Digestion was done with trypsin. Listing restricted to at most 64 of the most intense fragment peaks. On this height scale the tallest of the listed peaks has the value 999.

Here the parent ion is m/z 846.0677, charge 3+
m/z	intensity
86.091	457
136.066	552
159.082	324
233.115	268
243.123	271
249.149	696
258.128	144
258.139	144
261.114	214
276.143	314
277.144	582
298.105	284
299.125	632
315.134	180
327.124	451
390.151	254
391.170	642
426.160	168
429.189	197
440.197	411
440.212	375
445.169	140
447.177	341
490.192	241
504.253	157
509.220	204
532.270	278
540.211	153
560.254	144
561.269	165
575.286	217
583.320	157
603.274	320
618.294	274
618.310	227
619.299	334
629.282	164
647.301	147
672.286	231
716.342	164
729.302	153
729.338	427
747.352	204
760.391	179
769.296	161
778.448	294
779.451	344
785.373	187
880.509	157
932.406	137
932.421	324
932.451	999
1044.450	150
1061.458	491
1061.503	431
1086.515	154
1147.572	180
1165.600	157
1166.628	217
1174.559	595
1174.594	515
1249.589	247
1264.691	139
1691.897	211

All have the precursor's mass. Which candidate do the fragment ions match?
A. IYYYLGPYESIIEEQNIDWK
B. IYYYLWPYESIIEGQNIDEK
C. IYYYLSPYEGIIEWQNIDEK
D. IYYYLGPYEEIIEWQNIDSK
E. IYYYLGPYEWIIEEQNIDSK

Chosen: C (IYYYLSPYEGIIEWQNIDEK). Match counts for b and y ions: 8 for A, 8 for B, 11 for C, 4 for D and 4 for E.

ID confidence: high
Labelled peaks: a2 at 249.15 | y2-H2O at 258.14 | y2 at 276.14 | b2 at 277.14 | y3 at 391.17 | int. WQN at 429.19 | b3 at 440.21 | int. PYEG at 447.18 | int. YYY at 490.19 | y4 at 504.25 | a4 at 575.29 | b4 at 603.27 | y5 at 618.31 | b5 at 716.34 | y6-NH3 at 729.34 | b6-H2O at 785.37 | y7 at 932.45 | y8-NH3 at 1044.45 | y8 at 1061.50 | y9 at 1174.56 | b10 at 1249.59